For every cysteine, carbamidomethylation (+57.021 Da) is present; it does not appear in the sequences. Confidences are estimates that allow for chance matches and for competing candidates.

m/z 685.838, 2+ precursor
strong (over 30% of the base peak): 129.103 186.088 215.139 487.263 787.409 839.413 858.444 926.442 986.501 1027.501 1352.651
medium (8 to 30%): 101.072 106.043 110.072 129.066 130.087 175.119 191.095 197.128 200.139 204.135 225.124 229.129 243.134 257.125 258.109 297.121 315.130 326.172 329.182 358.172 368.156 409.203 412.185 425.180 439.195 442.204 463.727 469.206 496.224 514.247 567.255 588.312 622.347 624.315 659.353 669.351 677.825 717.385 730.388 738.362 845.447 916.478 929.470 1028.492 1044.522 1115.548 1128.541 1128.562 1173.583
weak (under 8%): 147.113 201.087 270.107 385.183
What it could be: {"ELTTSTNHPNTR": "firm, 99%"}
Chemical formula: C55H91N19O22
Monoisotopic mass: 1369.6586 Da
Explained intensity: 33%
Backbone bonds with an ion: 8 of 11
Source protein: Endonuclease YhcR (yhcR2, A0ABY3ZAI3)
Residues: 346-357
Taxon: Streptomyces rimosus
Residues whose order the peaks leave open: E1-L2, P9-T11
Fragment ions:
  487.263 y4
  215.139 a2
  926.442 y8
  839.413 y7
  1027.501 y9
  624.315 y5
  1128.541 y10
  243.134 b2
  326.172 b3-H2O
  175.119 y1
  110.072 immonium H
  738.362 y6
  463.727 y8++
  225.124 b2-H2O
  514.247 y9++

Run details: The sample was sourced from Streptomyces rimosus subsp. rimosus. Sample conditions: material: cells. The protease here was trypsin. Run on Q Exactive HF. Fragments with a clear isotope pattern were recalculated as singly charged ions.